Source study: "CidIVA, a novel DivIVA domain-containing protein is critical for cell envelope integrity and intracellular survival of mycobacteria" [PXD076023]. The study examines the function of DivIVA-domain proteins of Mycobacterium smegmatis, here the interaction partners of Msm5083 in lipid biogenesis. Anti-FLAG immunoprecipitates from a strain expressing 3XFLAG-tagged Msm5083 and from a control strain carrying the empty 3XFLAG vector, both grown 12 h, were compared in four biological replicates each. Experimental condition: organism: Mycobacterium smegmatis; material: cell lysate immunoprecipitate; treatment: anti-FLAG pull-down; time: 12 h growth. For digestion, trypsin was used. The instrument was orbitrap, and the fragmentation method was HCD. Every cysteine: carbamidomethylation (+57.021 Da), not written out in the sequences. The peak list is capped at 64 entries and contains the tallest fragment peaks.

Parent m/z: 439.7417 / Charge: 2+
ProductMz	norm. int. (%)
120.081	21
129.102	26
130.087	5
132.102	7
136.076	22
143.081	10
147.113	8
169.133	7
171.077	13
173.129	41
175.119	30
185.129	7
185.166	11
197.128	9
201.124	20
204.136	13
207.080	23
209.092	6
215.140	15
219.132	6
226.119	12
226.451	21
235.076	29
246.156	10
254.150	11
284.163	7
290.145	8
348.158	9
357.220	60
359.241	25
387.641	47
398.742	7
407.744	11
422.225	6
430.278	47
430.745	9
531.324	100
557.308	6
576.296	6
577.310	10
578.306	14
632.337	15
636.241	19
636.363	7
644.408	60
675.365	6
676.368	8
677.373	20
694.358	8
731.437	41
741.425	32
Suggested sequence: M[+15.9949]SLTALAR
How sure: 99%
Chemical formula: C36H67N11O12S | Calculated mass: 877.4691 Da | Mass error: -0.3 ppm | Explained intensity: 57% | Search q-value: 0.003
Peak assignments: 175.119: y1; 246.156: y2; 359.241: y3; 430.278: y4; 531.324: y5; 644.408: y6; 731.437: y7; 235.076: b2; 348.158: b3; 357.220: y7-H2O++; 171.077: b2-CH4SO; 284.163: b3-CH4SO; 207.080: a2; 407.744: parent-CH4SO++; 173.129: int. SL-CO; 185.129: int. AL; 197.128: int. LT-H2O; 201.124: int. SL; 215.140: int. LT